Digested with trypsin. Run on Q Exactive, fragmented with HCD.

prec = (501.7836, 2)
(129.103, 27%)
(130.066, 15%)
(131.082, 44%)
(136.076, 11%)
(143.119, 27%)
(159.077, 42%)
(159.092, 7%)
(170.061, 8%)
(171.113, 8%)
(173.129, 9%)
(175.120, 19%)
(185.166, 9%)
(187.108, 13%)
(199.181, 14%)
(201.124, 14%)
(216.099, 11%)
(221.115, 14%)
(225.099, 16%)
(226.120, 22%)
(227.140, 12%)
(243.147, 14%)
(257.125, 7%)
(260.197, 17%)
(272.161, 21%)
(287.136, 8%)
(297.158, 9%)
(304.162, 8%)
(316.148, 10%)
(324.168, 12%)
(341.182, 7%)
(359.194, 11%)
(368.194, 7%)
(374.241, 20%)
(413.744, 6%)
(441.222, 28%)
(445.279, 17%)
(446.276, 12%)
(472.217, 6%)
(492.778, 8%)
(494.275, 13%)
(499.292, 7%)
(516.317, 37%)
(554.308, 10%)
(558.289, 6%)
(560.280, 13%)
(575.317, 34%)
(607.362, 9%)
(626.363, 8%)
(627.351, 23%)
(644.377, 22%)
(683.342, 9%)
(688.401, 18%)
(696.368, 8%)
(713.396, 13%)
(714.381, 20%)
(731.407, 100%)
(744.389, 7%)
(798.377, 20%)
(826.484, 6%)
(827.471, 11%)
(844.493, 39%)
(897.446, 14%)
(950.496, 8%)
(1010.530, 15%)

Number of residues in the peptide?
10 residues long.

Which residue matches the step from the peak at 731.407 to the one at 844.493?
The spacing of 113.086 matches leucine or isoleucine (L/I), whose residue mass is 113.084.

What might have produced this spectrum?
SALSQAANKL (confidence 99%)

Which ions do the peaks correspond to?
a2 131.082, b2 159.077, internal LS-CO 173.129, internal LS 201.124, internal SQ 216.099, internal NK 243.147, internal AAN 257.125, y2 260.197, b3 272.161, internal SQA 287.136, b4-H2O 341.182, b4 359.194, y3 374.241, y8-H2O²⁺ 413.744, y4 445.279, parent-H2O²⁺ 492.778, y5-NH3 499.292, y5 516.317, b6 558.289, y6-NH3 627.351, y6 644.377, y7-H2O 713.396, y7-NH3 714.381, y7 731.407, y8-H2O 826.484, y8-NH3 827.471, y8 844.493